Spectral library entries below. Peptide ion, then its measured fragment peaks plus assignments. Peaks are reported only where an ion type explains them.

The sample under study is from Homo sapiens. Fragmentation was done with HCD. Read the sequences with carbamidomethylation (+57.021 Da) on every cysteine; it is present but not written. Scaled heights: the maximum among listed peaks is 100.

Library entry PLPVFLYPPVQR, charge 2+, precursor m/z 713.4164
x=169.133 y=37 (internal PV-CO); x=183.149 y=46 (a2); x=197.129 y=42 (internal PV); x=211.144 y=34 (b2); x=308.196 y=5 (b3);
x=344.197 y=32 (internal PVF); x=379.271 y=3 (a4); x=407.264 y=10 (b4); x=424.222 y=4 (internal FLY); x=457.281 y=23 (internal LPVF);
x=499.297 y=3 (y4); x=526.337 y=3 (a5); x=554.334 y=11 (b5); x=596.352 y=100 (y5); x=608.348 y=24 (y10++);
x=620.345 y=17 (internal PVFLY); x=639.426 y=3 (a6); x=667.418 y=9 (b6); x=759.415 y=57 (y6); x=872.500 y=26 (y7);
x=1019.567 y=54 (y8); x=1118.634 y=10 (y9); x=1215.689 y=40 (y10)
Probability: 99%

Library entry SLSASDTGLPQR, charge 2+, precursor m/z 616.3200
x=131.081 y=10 (internal SA-CO); x=159.076 y=10 (internal SA); x=173.128 y=100 (a2); x=175.119 y=19 (y1); x=183.113 y=6 (b2-H2O);
x=201.123 y=42 (b2); x=203.066 y=4 (internal SD); x=226.118 y=5 (internal PQ); x=228.098 y=3 (internal SAS-H2O); x=246.108 y=4 (internal SAS);
x=270.145 y=29 (b3-H2O); x=288.155 y=9 (b3); x=303.177 y=3 (y2); x=304.113 y=3 (internal SDT); x=341.181 y=9 (b4-H2O);
x=361.136 y=3 (internal SASD); x=382.217 y=3 (y3-H2O); x=383.202 y=14 (y3-NH3); x=400.230 y=85 (y3); x=428.214 y=5 (b5-H2O);
x=513.314 y=9 (y4); x=570.335 y=32 (y5); x=671.383 y=49 (y6); x=768.396 y=3 (y7-H2O); x=786.409 y=22 (y7);
x=855.428 y=5 (y8-H2O); x=873.442 y=37 (y8); x=944.478 y=16 (y9); x=1013.494 y=6 (y10-H2O); x=1031.512 y=38 (y10)
Probability: 99%

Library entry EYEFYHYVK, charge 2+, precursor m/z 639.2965
x=110.072 y=26 (immonium H); x=120.081 y=27 (immonium F); x=129.102 y=21 (y1-H2O); x=130.086 y=30 (y1-NH3); x=136.076 y=76 (immonium Y);
x=147.113 y=39 (y1); x=235.144 y=11 (internal YV-CO); x=246.180 y=13 (y2); x=249.123 y=4 (internal EF-CO); x=263.140 y=5 (internal YV);
x=265.118 y=100 (a2); x=273.135 y=17 (internal YH-CO); x=275.103 y=40 (b2-H2O); x=277.119 y=5 (internal EF); x=293.114 y=17 (b2);
x=301.130 y=48 (internal YH); x=400.198 y=12 (internal HYV); x=404.145 y=31 (b3-H2O); x=409.245 y=31 (y3); x=422.156 y=4 (b3);
x=428.718 y=8 (y6++); x=448.200 y=21 (internal FYH); x=464.191 y=26 (internal YHY); x=484.235 y=16 (y7-H2O++); x=493.244 y=9 (y7++);
x=546.304 y=42 (y4); x=551.213 y=10 (b4-H2O); x=563.261 y=9 (internal YHYV); x=574.774 y=11 (y8++); x=577.241 y=8 (internal EFYH);
x=611.260 y=13 (internal FYHY); x=630.289 y=26 (parent-H2O++); x=709.367 y=48 (y5); x=851.338 y=20 (b6-H2O); x=856.436 y=48 (y6);
x=967.465 y=14 (y7-H2O); x=985.474 y=46 (y7); x=1014.396 y=17 (b7-H2O)
Probability: 99%

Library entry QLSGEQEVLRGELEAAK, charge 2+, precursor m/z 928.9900
x=129.102 y=2 (y1-H2O); x=147.113 y=3 (y1); x=214.154 y=2 (a2); x=218.150 y=4 (y2); x=242.149 y=1 (b2);
x=289.186 y=7 (y3); x=418.228 y=1 (y4); x=531.310 y=3 (y5); x=717.377 y=2 (y7); x=776.390 y=2 (b14-NH3++);
x=784.891 y=1 (b14++); x=808.414 y=4 (y15++); x=811.909 y=1 (b15-NH3++); x=820.413 y=5 (b15++); x=846.931 y=1 (b16-H2O++);
x=855.930 y=4 (b16++); x=856.434 y=5 (y16-NH3++); x=919.983 y=30 (parent-H2O++); x=920.477 y=100 (parent-NH3++); x=986.562 y=1 (y9);
x=1085.615 y=1 (y10); x=1326.661 y=2 (b12); x=1568.786 y=3 (b14)
Probability: 99%